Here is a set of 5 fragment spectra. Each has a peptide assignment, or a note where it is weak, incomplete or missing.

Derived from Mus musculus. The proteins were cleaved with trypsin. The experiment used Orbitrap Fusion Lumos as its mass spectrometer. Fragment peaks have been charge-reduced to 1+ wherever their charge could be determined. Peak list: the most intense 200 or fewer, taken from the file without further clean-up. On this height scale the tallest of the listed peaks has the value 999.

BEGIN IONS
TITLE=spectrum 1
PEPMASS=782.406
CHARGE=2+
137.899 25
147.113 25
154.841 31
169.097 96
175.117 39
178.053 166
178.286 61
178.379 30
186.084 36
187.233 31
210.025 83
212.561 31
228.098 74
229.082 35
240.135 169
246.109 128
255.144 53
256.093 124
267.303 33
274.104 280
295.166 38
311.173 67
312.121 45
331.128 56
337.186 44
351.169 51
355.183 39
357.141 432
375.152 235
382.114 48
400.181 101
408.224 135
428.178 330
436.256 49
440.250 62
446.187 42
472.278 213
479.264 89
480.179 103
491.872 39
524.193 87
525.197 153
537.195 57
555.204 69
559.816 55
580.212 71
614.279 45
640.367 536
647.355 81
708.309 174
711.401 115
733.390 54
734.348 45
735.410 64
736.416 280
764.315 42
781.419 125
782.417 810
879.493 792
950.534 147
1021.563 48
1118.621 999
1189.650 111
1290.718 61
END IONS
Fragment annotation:
ion	m/z
y12	1118.621
y9	879.493
y6	640.367
b3-H2O	357.141
b4-H2O	428.178
b2	274.104
b3	375.152
y4	472.278
internal-APA	240.135
y10	950.534
internal-PAAPA	408.224
a2	246.109
b2-H2O	256.093
y7	711.401
y13	1189.650
internal-AP	169.097
internal-PAAPAA	479.264
internal-APAA	311.173
y9^2	440.250
y14	1290.718
y12^2	559.816
y11	1021.563
b6	614.279
internal-PAAP	337.186
b4	446.187
y1	147.113
Putative peptide: [Carbamidomethyl]-SETAPAAPAAPAPVEK
Confidence: moderate, 65%
Could also be: SE[Carbamidomethyl]TAPAAPAAPAPVEK (very weak, 5%)
Measured neutral mass: 1562.797 Da

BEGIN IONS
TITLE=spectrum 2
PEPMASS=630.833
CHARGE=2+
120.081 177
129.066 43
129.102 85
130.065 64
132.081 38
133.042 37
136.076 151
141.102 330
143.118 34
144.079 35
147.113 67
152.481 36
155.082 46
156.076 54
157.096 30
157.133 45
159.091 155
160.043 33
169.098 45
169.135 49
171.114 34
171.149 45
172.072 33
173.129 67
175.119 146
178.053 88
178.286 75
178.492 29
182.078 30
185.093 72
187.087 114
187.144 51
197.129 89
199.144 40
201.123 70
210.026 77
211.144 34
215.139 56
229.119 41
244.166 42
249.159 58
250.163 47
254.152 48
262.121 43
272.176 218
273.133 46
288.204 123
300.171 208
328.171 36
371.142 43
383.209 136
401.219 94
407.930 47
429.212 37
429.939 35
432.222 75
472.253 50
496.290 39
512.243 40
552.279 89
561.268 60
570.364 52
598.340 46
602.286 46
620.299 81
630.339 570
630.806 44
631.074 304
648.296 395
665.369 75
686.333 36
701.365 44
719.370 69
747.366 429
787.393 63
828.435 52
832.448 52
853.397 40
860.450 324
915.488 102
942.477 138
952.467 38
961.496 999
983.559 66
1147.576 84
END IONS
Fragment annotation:
ion	m/z
y8	961.496
y6	747.366
y5	648.296
y7	860.450
a2	272.176
b2	300.171
imm(W)	159.091
y1	175.119
b3-H2O	383.209
b3	401.219
internal-TL-H2O	197.129
y9	1147.576
y3	432.222
y4	561.268
internal-TL	215.139
internal-TL-CO	187.144
b4-H2O	496.290
Putative peptide: LWTLVSEQT[Formyl]R
Confidence: strong, 85%
Could also be: nothing close
PTMs: formylation on T9
Explained intensity: 42%
Source protein: Large ribosomal subunit protein uL15 (Rpl27a, P14115)
Measured neutral mass: 1259.651 Da

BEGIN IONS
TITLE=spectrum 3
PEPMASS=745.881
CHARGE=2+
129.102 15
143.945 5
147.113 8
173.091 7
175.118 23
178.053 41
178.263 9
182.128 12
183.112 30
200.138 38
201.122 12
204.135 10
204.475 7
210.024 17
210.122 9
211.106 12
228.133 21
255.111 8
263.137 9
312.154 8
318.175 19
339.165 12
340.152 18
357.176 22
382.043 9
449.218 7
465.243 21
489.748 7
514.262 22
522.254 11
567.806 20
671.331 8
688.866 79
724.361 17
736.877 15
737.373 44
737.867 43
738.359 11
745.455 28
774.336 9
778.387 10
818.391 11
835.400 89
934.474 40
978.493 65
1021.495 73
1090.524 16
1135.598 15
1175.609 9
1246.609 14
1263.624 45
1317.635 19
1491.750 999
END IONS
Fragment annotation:
ion	m/z
y8	835.400
y10	1021.495
y12	1263.624
prec-NH3^2	737.373
y9	934.474
a2	200.138
b3	357.176
b2	228.133
y4	465.243
y3	318.175
b3-NH3	340.152
prec-H2O^2	736.877
y1-H2O	129.102
y12-NH3	1246.609
b3-H2O	339.165
b2-NH3	211.106
y2	204.135
y7	778.387
b2-H2O	210.122
y1	147.113
Putative peptide: QVELSVGGQQFNGK
Confidence: very strong, 99%
Could also be: nothing close
PTMs: none
Explained intensity: 25%
Source protein: Double-stranded RNA-binding protein Staufen homolog 1 (Stau1, Q9Z108)
Measured neutral mass: 1489.747 Da

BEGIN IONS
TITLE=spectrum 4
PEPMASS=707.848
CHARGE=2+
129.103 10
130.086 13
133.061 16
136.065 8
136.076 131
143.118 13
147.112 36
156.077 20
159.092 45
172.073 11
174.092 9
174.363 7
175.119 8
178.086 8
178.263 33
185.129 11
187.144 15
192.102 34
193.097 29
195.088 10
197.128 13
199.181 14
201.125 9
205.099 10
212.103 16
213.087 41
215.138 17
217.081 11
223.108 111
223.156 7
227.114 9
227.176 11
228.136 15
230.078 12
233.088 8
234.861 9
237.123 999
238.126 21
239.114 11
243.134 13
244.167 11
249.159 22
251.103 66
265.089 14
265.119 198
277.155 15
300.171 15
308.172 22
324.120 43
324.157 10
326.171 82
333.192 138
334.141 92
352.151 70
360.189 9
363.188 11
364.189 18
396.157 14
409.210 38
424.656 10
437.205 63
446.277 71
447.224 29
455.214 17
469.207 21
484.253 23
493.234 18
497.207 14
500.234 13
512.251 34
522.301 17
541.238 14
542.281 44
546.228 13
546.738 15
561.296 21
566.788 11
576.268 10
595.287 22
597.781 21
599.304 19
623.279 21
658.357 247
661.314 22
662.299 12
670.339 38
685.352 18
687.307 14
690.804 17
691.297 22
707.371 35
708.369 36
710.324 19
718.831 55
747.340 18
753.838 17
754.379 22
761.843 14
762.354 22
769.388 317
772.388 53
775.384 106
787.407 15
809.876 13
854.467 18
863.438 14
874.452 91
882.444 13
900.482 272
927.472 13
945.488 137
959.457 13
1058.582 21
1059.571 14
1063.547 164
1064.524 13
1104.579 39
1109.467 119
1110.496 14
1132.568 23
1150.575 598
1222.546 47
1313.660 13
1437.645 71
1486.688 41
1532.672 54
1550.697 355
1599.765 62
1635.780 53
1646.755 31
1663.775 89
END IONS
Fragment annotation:
ion	m/z
a2	237.123
y9	1150.575
y6-H2O	769.388
y7	900.482
y5	658.357
b2	265.119
y8	1063.547
y2	333.192
imm(Y)	136.076
internal-YS-CO	223.108
b3-H2O	334.141
internal-PDL	326.171
y3	446.277
b3	352.151
internal-YS	251.103
imm(W)	159.092
internal-PD	213.087
y1	147.112
internal-PDLW	512.251
y9-H2O	1132.568
internal-YL-CO	249.159
a2 M+1	238.126
internal-SYL	364.189
internal-LT[Formyl]PD	455.214
internal-LT[Formyl]-CO	215.138
y6	787.407
internal-YL	277.155
internal-LW	300.171
b4-H2O	497.207
internal-LT[Formyl]	243.134
y1-NH3	130.086
y9-H2O^2	566.788
a3	324.157
y1-H2O	129.103
Putative peptide: TYSYLT[Formyl]PDLWK
Confidence: strong, 90%
Could also be: nothing close
PTMs: formylation on T6
Explained intensity: 58%
Source protein: Small ribosomal subunit protein uS5 (Rps2, P25444)
Measured neutral mass: 1413.681 Da

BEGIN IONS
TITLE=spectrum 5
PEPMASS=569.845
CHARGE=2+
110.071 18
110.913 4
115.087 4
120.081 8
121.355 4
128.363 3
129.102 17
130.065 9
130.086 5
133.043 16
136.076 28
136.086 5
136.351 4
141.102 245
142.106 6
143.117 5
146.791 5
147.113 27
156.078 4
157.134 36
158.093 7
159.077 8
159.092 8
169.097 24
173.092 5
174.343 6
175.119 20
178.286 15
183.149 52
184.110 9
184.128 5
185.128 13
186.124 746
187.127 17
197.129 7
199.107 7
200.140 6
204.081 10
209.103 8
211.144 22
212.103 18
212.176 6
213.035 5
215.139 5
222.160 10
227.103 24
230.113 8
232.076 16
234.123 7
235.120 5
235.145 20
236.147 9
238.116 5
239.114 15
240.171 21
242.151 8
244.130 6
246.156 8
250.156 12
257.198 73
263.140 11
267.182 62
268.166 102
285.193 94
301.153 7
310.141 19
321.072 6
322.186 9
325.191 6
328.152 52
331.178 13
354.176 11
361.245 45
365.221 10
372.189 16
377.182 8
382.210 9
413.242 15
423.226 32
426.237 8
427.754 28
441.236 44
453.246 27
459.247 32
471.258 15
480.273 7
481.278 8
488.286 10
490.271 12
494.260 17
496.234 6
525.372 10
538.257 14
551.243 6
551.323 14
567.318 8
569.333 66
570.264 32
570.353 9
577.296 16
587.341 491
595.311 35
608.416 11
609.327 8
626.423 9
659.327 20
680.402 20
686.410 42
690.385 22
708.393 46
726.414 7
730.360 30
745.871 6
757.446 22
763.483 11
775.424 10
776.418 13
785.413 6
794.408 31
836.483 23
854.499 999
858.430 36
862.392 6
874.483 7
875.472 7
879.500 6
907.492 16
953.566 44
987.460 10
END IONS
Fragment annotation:
ion	m/z
y8	854.499
b1	186.124
y5	587.341
internal-PA-CO	141.102
b2-NH3	268.166
b2	285.193
a2	257.198
b2-H2O	267.182
internal-PET	328.152
y3	361.245
y9	953.566
internal-PETL	441.236
y6	686.410
internal-PAVPET	595.311
y8^2	427.754
y1	147.113
internal-PE	227.103
internal-PA	169.097
y8-H2O	836.483
y7	757.446
internal-PET-H2O	310.141
b1 M+1	187.127
internal-PAVPE	494.260
y1-H2O	129.102
b3-NH3	365.221
internal-VP	197.129
internal-PE-CO	199.107
b8	879.500
internal-PA-CO M+1	142.106
internal-TL	215.139
y1-NH3	130.086
Putative peptide: [Carbamidomethyl]-KVPAVPETLK
Confidence: strong, 85%
Could also be: nothing close
PTMs: carbamidomethylation on the N-terminus
Explained intensity: 72%
Source protein: Large ribosomal subunit protein uL30 (Rpl7, P14148)
Measured neutral mass: 1137.675 Da